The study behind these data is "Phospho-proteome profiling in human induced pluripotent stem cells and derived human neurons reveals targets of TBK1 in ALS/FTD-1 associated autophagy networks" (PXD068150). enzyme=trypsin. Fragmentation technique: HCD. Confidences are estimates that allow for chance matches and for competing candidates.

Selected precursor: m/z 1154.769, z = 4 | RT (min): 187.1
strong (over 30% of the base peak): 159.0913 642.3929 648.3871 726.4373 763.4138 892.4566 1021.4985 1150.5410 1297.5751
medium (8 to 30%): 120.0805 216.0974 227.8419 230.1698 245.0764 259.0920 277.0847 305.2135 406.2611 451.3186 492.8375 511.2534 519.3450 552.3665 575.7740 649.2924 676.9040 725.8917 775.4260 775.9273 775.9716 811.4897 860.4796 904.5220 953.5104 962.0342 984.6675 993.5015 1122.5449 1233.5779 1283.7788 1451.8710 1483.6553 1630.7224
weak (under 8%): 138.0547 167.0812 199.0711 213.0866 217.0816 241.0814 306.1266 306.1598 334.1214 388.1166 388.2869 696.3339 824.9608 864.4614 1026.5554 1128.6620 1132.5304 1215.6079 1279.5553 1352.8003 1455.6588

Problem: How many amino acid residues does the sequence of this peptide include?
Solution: Residue count: 31.

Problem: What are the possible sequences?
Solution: (+304.21)-TLEDEEEM(+15.99)WFNTDEDDM(+15.99)EDGEAVVS(+79.97)PSDK(+304.21)TK(+304.21) (prob. 99%)

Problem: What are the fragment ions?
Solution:
159.0913 imm W
1297.5751 b8
1150.5410 b7
642.3929 y6++
763.4138 b4
1021.4985 b6
892.4566 b5
648.3871 b3
726.4373 y8-H3PO4++
676.9040 y7-H3PO4++
519.3450 b2
451.3186 y1
1283.7788 y6
1233.5779 b8-CH4SO
1483.6553 b9
120.0805 imm F
775.9716 y9-H3PO4++
406.2611 b1
904.5220 y12-H3PO4++
811.4897 y10-H3PO4++
984.6675 y3
1451.8710 y8-H3PO4
1630.7224 b10
277.0847 internal EM(+15.99)
725.8917 y7++
305.2135 cleaved tag
492.8375 y3++
245.0764 internal ED
259.0920 internal EE
552.3665 y2
216.0974 internal NT
953.5104 y12++
860.4796 y10++
962.0342 y13-H3PO4++
993.5015 a6
1122.5449 a7
775.9273 y8++ iso1
775.4260 y8++
241.0814 internal EE-H2O
824.9608 y9++
199.0711 internal TD-H2O
1352.8003 y7-H3PO4
1026.5554 y14-H3PO4++
306.1266 internal M(+15.99)W-CO
217.0816 internal TD
1132.5304 b7-H2O
1279.5553 b8-H2O
864.4614 a5
1455.6588 a9
334.1214 internal M(+15.99)W

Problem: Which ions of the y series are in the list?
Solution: y1, y2, y3, y6, y7, y8, y9, y10 and y12.

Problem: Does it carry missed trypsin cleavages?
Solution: Cleavage was missed after K29, for a total of 1.

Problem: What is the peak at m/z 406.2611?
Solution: m/z 406.2611 is identified as b1, representing the first residue (T), charge 1+.

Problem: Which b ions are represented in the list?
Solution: b1, b2, b3, b4, b5, b6, b7, b8, b9 and b10.